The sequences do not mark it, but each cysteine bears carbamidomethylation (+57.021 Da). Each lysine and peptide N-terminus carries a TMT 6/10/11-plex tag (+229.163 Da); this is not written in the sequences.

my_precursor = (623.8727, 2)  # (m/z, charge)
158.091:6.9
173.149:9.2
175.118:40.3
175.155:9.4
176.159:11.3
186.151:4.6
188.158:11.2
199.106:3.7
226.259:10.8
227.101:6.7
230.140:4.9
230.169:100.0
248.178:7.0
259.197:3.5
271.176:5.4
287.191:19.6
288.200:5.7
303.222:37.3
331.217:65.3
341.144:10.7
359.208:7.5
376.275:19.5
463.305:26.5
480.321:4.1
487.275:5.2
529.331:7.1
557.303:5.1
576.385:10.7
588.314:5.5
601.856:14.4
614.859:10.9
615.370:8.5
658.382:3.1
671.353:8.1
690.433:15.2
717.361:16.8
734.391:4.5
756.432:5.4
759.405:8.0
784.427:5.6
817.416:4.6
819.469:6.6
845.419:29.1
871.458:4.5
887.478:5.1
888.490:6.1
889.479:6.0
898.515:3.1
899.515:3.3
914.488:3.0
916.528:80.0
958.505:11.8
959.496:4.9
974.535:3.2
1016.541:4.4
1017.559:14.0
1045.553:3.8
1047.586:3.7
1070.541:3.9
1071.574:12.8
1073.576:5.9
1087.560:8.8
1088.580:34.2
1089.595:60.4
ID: TPENLSK, 99%
Chemical formula: C49[13C]8H97N11[15N]2O17
Theoretical neutral mass: 1245.7334 Da
Error: -2.1 ppm
Fragment ions: 230.169 = whole tag | 916.528 = y6 | 331.217 = b1 | 303.222 = a1 | 463.305 = y2 | 376.275 = y1 | 690.433 = y4 | 614.859 = parent-H2O²⁺ | 576.385 = y3 | 341.144 = int. PEN | 615.370 = parent-NH3²⁺ | 671.353 = b4 | 819.469 = y5 | 784.427 = b5 | 557.303 = b3 | 871.458 = b6 | 899.515 = y6-NH3 | 898.515 = y6-H2O

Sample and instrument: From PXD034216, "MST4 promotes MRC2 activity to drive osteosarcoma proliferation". Source organism: Homo sapiens. Sample conditions: strain: SaOS-2; material: osteosarcoma cells; tmt mix: MST4 overexpression and empty vector control, three replicates each. The peptides come from proteins digested with trypsin. MS2 spectra: HCD, acquired on Orbitrap Fusion.